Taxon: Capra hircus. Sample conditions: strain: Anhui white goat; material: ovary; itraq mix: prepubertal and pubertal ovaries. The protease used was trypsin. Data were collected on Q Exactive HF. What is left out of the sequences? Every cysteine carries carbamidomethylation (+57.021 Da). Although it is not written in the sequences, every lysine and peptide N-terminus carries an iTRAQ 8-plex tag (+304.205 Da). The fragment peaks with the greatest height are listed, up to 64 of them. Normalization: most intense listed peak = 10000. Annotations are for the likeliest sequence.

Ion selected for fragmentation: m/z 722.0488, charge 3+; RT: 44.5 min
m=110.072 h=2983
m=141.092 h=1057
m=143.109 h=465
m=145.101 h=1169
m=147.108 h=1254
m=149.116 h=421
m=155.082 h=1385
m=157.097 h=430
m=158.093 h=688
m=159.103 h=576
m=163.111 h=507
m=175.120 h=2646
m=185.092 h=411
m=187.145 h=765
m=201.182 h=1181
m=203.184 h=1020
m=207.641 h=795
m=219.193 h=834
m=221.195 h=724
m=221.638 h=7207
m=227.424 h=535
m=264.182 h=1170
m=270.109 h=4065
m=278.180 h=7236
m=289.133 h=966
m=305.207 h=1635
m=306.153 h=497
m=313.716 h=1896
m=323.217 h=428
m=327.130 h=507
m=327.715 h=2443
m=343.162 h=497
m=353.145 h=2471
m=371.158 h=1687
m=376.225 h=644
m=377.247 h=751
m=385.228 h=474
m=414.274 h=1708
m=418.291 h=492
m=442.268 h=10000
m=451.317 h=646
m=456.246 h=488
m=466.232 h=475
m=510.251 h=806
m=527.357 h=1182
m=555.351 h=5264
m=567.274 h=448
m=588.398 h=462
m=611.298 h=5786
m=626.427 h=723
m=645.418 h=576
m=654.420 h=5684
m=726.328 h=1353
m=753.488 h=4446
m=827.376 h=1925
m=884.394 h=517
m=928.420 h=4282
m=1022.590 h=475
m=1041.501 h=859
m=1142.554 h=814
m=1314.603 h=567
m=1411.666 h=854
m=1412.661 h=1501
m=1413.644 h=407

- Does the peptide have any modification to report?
  No, none.

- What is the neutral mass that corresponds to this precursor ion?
  By the relation M = (m/z − 1.00728) × 3, M is 2163.125 Da.

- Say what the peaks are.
  y1 (175.120) | y4 (510.251) | y5 (611.298) | y5²⁺ (306.153) | y6 (726.328) | y7 (827.376) | y8 (928.420) | y9 (1041.501) | y10 (1142.554) | y12 (1314.603) | y13 (1411.666) | b1 (442.268) | b1²⁺ (221.638) | b2 (555.351) | b2²⁺ (278.180) | b3 (654.420) | b3²⁺ (327.715) | b4 (753.488) | b4²⁺ (377.247) | b7 (1022.590) | y1-NH3 (158.093) | y2-NH3 (289.133) | a1 (414.274) | a2 (527.357) | a3 (626.427) | internal PG (155.082) | internal PGD (270.109) | internal PGDT (371.158) | imm. H (110.072)

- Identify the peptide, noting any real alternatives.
  1. HLVVPGDTITTDTGFMR: 99%

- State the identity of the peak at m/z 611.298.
  The peak at m/z 611.298 is assigned to y5, which represents the last 5 residues (TGFMR), charge 1+.

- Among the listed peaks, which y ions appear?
  y1, y4, y5, y6, y7, y8, y9, y10, y12 and y13.